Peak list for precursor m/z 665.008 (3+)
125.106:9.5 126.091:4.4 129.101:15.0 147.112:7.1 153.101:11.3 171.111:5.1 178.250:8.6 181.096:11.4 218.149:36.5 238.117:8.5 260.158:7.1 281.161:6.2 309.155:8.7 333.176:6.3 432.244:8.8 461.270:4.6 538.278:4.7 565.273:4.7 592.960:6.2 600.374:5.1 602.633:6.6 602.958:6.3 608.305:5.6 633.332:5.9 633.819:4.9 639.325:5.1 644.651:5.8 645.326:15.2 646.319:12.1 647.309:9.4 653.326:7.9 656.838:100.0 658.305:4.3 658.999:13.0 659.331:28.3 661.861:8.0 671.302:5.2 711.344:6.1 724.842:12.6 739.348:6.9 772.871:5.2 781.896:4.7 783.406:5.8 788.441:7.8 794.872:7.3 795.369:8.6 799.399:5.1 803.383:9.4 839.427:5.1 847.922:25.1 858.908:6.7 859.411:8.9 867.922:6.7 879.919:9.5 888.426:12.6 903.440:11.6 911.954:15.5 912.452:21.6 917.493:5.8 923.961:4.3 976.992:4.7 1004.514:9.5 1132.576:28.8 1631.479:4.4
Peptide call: [+42.0106]-KQEQDQIRNEHIVDAK
Assignment confidence: 85%
Monoisotopic mass: 1992.0025 Da
Explained intensity: 41%
Backbone bonds with an ion: 10 of 15
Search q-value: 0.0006
Measured neutral mass: 1992.002 Da
Order not fixed by the main ion series: Q4-D5, Q6-I7, R8-H11
Explained peaks:
125.106:9.5(none) 126.091:4.4(none) 129.101:15.0(y1-H2O) 147.112:7.1(y1) 153.101:11.3(none) 171.111:5.1(b1) 178.250:8.6(none) 181.096:11.4(none) 218.149:36.5(y2) 238.117:8.5(none) 260.158:7.1(none) 281.161:6.2(b2-H2O) 309.155:8.7(none) 333.176:6.3(y3) 432.244:8.8(y4) 461.270:4.6(none) 538.278:4.7(none) 565.273:4.7(none) 592.960:6.2(none) 600.374:5.1(none) 602.633:6.6(none) 602.958:6.3(none) 608.305:5.6(y15+++) 633.332:5.9(none) 633.819:4.9(none) 639.325:5.1(none) 644.651:5.8(none) 645.326:15.2(none) 646.319:12.1(none) 647.309:9.4(b10-H2O++) 653.326:7.9(none) 656.838:100.0(none) 658.305:4.3(none) 658.999:13.0(parent-H2O+++) 659.331:28.3(parent-NH3+++) 661.861:8.0(y11++) 671.302:5.2(b5) 711.344:6.1(none) 724.842:12.6(b11++) 739.348:6.9(none) 772.871:5.2(b12-NH3++) 781.896:4.7(none) 783.406:5.8(y13++) 788.441:7.8(none) 794.872:7.3(none) 795.369:8.6(none) 799.399:5.1(none) 803.383:9.4(none) 839.427:5.1(y14-NH3++) 847.922:25.1(y14++) 858.908:6.7(none) 859.411:8.9(none) 867.922:6.7(none) 879.919:9.5(b14-NH3++) 888.426:12.6(b14++) 903.440:11.6(y15-NH3++) 911.954:15.5(y15++) 912.452:21.6(b7) 917.493:5.8(none) 923.961:4.3(b15++) 976.992:4.7(none) 1004.514:9.5(none) 1132.576:28.8(none) 1631.479:4.4(none)

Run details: The sample: organism: Saccharomyces cerevisiae. The protein sample was treated with trypsin for digestion. Ion dissociation was performed by HCD.